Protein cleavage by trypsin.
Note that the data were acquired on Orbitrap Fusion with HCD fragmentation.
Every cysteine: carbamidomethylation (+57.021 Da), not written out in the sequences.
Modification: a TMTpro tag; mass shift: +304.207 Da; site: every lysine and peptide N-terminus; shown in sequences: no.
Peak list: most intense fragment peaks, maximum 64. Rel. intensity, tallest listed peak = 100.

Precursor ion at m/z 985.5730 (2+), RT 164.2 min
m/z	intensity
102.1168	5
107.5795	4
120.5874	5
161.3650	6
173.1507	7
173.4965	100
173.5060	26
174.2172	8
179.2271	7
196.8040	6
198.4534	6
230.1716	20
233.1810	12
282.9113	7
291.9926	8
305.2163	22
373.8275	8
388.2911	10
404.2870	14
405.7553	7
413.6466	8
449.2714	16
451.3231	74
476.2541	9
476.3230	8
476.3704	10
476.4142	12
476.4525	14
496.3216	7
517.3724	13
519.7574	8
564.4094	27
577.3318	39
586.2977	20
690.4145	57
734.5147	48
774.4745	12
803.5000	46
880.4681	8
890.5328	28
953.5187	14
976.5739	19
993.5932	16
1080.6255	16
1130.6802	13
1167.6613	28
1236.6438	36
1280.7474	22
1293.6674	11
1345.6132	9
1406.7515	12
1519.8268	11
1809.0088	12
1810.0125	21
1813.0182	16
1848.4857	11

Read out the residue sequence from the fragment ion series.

Neutral mass 1969.131 Da (precursor m/z 985.5730, 2+).

Here is the y series, read from the C-terminus and starting from water plus a proton (19.018):
y1 451.3231: +432.3053 = K(+304.21)
y2 564.4094: +113.0863 = L/I
y4 734.5147: +170.1053 = a gap that may be A + V, or G + L/I (this step gives no order)
y ion 993.5932: +259.0785 = a gap, not read here
y ion 1080.6255: +87.0323 = S
y ion 1167.6613: +87.0358 = S
y ion 1280.7474: +113.0861 = L/I
Interval from the last y ion to the full peptide (MH+): 689.39 = a gap, not read here

b series | from N-terminus | start H+ (1.007):
b2 449.2714: +448.2641 = a gap that may be G + S, after taking off the terminal +304.21 (this step gives no order)
b3 577.3318: +128.0604 = Q
b4 690.4145: +113.0827 = L/I
b5 803.5000: +113.0855 = L/I
b6 890.5328: +87.0328 = S
b ion 1236.6438: +346.1110 = a gap that may be C(+57.02) + W (this step gives no order)
b ion 1293.6674: +57.0236 = G
b ion 1406.7515: +113.0841 = L/I
b ion 1519.8268: +113.0753 = L/I
Step from the last b ion to MH+ less water: 432.30 = K(+304.21)

Result: [gap 448.2641]QLLSS[gap 259.0785]GLLK, incomplete where a mass is shown. Any L could be I.

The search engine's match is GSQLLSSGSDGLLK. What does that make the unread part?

The gap of 448.2641 is (+304.21)-GS, calculated 448.261.
The gap of 259.0785 is GSD, calculated 259.080.
Calculated mass 1969.134 Da; observed 1969.131 Da.

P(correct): 0.99
Fragment assignments: 451.3231 (y1) | 690.4145 (b4) | 734.5147 (y4) | 803.5000 (b5) | 577.3318 (b3) | 1236.6438 (b10) | 1167.6613 (y9) | 890.5328 (b6) | 564.4094 (y2) | 305.2163 (intact tag) | 1280.7474 (y10) | 976.5739 (precursor-H2O++) | 1080.6255 (y8) | 449.2714 (b2) | 993.5932 (y7) | 1406.7515 (b12) | 1519.8268 (b13) | 1293.6674 (b11)